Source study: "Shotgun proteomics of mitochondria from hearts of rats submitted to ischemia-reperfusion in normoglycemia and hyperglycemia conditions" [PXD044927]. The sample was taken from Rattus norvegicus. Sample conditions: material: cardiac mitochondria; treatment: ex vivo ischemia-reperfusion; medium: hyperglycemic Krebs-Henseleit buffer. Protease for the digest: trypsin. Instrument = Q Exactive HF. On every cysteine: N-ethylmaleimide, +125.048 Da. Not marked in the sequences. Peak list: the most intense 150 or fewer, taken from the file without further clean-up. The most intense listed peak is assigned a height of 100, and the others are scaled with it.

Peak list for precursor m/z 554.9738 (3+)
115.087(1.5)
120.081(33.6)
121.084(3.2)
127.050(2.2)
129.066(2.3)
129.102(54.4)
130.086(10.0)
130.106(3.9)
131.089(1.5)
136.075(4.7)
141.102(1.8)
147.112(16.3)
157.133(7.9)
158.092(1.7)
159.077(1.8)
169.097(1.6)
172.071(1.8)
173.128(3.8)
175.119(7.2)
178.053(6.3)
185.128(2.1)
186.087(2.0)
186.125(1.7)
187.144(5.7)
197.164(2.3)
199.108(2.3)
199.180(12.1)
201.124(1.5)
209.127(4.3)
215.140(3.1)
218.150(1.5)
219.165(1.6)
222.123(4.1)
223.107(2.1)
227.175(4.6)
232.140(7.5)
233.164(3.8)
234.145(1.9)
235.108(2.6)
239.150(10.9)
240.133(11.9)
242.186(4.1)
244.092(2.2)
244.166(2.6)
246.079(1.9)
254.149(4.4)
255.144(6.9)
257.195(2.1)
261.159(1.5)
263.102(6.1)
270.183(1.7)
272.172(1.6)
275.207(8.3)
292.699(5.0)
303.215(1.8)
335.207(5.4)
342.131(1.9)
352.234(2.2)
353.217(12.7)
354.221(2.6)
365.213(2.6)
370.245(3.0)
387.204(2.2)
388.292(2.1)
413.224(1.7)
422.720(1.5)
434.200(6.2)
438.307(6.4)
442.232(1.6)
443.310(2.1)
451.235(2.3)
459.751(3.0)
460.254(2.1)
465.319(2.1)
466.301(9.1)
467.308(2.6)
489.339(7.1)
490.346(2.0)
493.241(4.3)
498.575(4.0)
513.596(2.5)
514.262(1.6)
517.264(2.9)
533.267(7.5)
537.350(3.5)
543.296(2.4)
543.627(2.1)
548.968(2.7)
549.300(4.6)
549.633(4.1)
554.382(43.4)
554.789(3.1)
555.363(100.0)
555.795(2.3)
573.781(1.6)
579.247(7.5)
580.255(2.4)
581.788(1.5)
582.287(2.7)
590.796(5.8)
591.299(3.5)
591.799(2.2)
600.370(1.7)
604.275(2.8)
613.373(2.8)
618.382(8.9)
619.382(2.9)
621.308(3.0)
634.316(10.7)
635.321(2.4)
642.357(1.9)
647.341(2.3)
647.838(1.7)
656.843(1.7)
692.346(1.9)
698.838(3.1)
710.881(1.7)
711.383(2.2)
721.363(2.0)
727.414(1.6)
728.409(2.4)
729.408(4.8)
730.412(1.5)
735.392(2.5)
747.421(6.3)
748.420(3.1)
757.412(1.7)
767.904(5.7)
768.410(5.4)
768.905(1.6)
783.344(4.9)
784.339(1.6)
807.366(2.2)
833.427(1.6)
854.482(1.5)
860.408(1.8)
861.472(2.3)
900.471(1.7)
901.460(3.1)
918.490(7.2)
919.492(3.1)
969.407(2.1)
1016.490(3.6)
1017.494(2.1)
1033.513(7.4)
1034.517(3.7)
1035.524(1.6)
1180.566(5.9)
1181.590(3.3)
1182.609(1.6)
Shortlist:
1. QKLIFDGNEETLKK, 0.99
Theoretical neutral mass: 1661.8988 Da
Precursor error: +0.4 ppm
Share of listed intensity explained: 49%
Backbone bonds with an ion: 11 of 13
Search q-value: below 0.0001
Organism: Rattus norvegicus
Observed mass: 1661.900 Da
Fragment assignments: b2-H2O^2+ 120.081 | y1-H2O 129.102 | y1-NH3 130.086 | y1-H2O M+1 130.106 | y1-NH3 M+1 131.089 | y1 147.112 | int(GN) 172.071 | int(TL-CO) 187.144 | int(LI-CO) 199.180 | int(TL) 215.140 | int(LI) 227.175 | b4-H2O^2+ 233.164 | int(FD-CO) 235.108 | b2-H2O 239.150 | b2-NH3 240.133 | int(KL) 242.186 | int(NE) 244.092 | y2-H2O 257.195 | int(IF) 261.159 | int(FD) 263.102 | y2 275.207 | b3-H2O 352.234 | b3-NH3 353.217 | b3-NH3 M+1 354.221 | y6-H2O^2+ 365.213 | b3 370.245 | y3 388.292 | y7-NH3^2+ 422.720 | y8-NH3^2+ 451.235 | y8^2+ 459.751 | y8^2+ M+1 460.254 | b4-H2O 465.319 | b4-NH3 466.301 | b4-NH3 M+1 467.308 | y4 489.339 | y4 M+1 490.346 | b9-H2O^2+ 514.262 | y9^2+ 517.264 | precursor-H2O^3+ 548.968 | precursor-NH3^3+ 549.300 | precursor-NH3^3+ M+1 549.633 | y10-H2O^2+ 581.788 | y10-NH3^2+ 582.287 | y10^2+ 590.796 | y10^2+ M+1 591.299 | y10^2+ M+2 591.799 | y5-H2O 600.370 | b5-NH3 613.373 | y5 618.382 | y5 M+1 619.382 | y11^2+ 647.341 | y11^2+ M+1 647.838 | b6-H2O 727.414 | b6-NH3 728.409 | y6-H2O 729.408 | y6-H2O M+1 730.412 | y6 747.421 | y6 M+1 748.420 | y7 861.472 | y8-H2O 900.471 | y8-NH3 901.460 | y8 918.490 | y8 M+1 919.492 | y9-NH3 1016.490 | y9-NH3 M+1 1017.494 | y9 1033.513 | y9 M+1 1034.517 | y9 M+2 1035.524 | y10 1180.566
Apparently also in the isolation window: RYSGDFGADAQGAMSK, charge 3, m/z 554.25; its peaks: y2 234.145 | y5 493.241 | b7 783.344 | y8 807.366 | b9 969.407